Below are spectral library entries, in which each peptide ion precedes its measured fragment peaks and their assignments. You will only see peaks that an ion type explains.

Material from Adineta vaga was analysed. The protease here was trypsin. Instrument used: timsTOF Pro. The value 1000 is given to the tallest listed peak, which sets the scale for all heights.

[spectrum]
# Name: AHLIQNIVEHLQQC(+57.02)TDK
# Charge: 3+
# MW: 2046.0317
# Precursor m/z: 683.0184
209.102	150 "b2+"
322.185	249 "b3+"
363.186	120 "y3+"
435.273	154 "b4+"
515.245	164 "y8++"
523.215	137 "y4+"
578.319	167 "b10++"
629.298	117 "y10++"
634.854	61 "b11++"
659.339	175 "y16+++"
659.675	340 "y16+++ isotope"
677.347	145 "precursor-NH3+++"
677.376	285 "b6+"
779.331	184 "y6+"
790.461	256 "b7+"
798.386	283 "y13-NH3++"
806.900	70 "y13++"
807.399	121 "y13++ isotope"
854.420	66 "y14-H2O++"
863.436	685 "y14++"
889.521	130 "b8+"
892.425	286 "y7+"
919.977	794 "y15++"
920.475	1000 "y15++ isotope"
1018.567	113 "b9+"
1029.481	75 "y8+"
1158.521	82 "y9+"
Confidence: 0.99

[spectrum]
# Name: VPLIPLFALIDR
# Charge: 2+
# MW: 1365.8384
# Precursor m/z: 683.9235
211.143	15 "int(PL)"
273.121	26 "y2-NH3+"
282.215	17 "a3+"
292.202	40 "b3-H2O+"
310.214	222 "b3+"
324.228	50 "int(PLI)"
395.301	118 "a4+"
423.297	182 "b4+"
472.783	49 "y8++"
520.357	16 "b5+"
587.352	17 "y5+"
605.437	19 "a6+"
633.435	14 "b6+"
634.390	23 "y11++"
734.416	23 "y6+"
847.505	95 "y7+"
944.555	1000 "y8+"
1057.648	41 "y9+"
1170.716	30 "y10+"
Confidence: 0.99

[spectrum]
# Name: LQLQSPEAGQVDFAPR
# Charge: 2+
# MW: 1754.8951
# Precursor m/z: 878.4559
242.151	171 "b2+"
272.174	128 "y2+"
329.182	178 "int(LQS)"
355.235	190 "b3+"
457.243	144 "int(QLQS)"
483.294	237 "b4+"
490.281	129 "y4+"
542.331	228 "a5+"
552.318	145 "b5-H2O+"
553.300	94 "b5-NH3+"
570.324	1000 "b5+"
593.797	82 "y11++"
605.304	218 "y5+"
637.307	119 "y12++"
692.836	198 "y13-NH3++"
701.348	178 "y13++"
704.375	268 "y6+"
757.882	157 "y14++"
758.385	270 "y14++ isotope"
813.409	81 "y15-NH3++"
869.446	84 "precursor-H2O++"
889.457	372 "y8+"
960.493	153 "y9+"
1089.539	97 "y10+"
1186.584	715 "y11+"
1273.612	310 "y12+"
Confidence: 0.99

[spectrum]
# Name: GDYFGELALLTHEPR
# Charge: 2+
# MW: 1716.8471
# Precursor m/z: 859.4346
272.170	187 "y2+"
336.116	172 "b3+"
401.215	147 "y3+"
433.251	77 "y7++"
468.763	69 "y8++"
512.215	72 "a5+"
538.278	257 "y4+"
540.211	115 "b5+"
589.836	120 "y10++"
618.342	237 "y11++"
639.323	1000 "y5+"
651.236	94 "b6-H2O+"
669.249	106 "b6+"
691.881	140 "y12++"
752.404	684 "y6+"
782.334	71 "b7+"
853.375	171 "b8+"
865.488	605 "y7+"
936.524	980 "y8+"
966.464	69 "b9+"
1049.606	614 "y9+"
1178.655	110 "y10+"
1235.675	403 "y11+"
Confidence: 0.99

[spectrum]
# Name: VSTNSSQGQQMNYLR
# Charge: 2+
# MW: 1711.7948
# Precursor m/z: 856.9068
288.205	234 "y2+"
289.115	133 "int(NSS)"
384.187	99 "b4-H2O+"
402.199	226 "b4+"
451.267	301 "y3+"
461.238	64 "a5+"
472.205	99 "b5-NH3+"
489.232	246 "b5+"
558.252	276 "b6-H2O+"
565.310	904 "y4+"
569.281	107 "y9++"
576.262	119 "b6+"
676.323	51 "a7+"
686.313	250 "b7-H2O+"
687.292	192 "b7-NH3+"
696.351	897 "y5+"
704.322	429 "b7+"
713.330	155 "y12++"
743.333	67 "b8-H2O+"
761.346	192 "b8+"
824.409	827 "y6+"
847.900	269 "precursor-H2O++"
848.395	995 "precursor-NH3++"
871.390	114 "b9-H2O+"
872.380	168 "b9-NH3+"
889.403	272 "b9+"
952.463	332 "y7+"
992.461	77 "y8-NH3+"
1009.489	1000 "y8+"
1017.457	162 "b10+"
1120.516	113 "y9-NH3+"
1137.545	465 "y9+"
1148.494	99 "b11+"
1224.579	376 "y10+"
1311.615	166 "y11+"
1312.615	171 "y11+ isotope"
Confidence: 0.99